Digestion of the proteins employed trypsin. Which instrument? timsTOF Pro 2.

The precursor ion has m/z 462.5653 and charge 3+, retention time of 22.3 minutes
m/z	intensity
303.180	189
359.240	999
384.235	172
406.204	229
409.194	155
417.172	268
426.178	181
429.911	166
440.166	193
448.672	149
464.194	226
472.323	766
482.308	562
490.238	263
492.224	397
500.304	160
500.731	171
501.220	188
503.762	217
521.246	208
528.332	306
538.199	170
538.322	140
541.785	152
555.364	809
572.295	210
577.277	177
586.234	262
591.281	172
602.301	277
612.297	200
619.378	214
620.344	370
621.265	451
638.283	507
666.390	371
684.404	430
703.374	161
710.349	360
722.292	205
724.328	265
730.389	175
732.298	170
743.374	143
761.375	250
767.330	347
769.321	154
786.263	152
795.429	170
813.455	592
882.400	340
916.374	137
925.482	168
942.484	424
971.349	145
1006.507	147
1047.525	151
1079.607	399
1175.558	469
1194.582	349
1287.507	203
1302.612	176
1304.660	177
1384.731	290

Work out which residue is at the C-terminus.
Arginine, i.e. R.

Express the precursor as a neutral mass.
First m/z − 1.00728, then × 3: 1384.674 Da.

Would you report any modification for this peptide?
Yes: oxidation on M7.

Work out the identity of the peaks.
359.240 -> y3, 472.323 -> y4, 492.224 -> b4-NH3, 555.364 -> y5-CH4SO, 621.265 -> b5-NH3, 638.283 -> b5, 684.404 -> y6-CH4SO, 730.389 -> y6-H2O, 767.330 -> b6, 942.484 -> y8-CH4SO

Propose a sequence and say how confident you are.
1. KNHEEEM(ox)LALR: very strong

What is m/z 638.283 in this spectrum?
The ion observed at m/z 638.283 is b5. It represents the first 5 residues (KNHEE), charge 1+.

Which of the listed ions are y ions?
y3 and y4.

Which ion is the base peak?
The peak at m/z 359.240 is y3: the last 3 residues (ALR), charge 1+.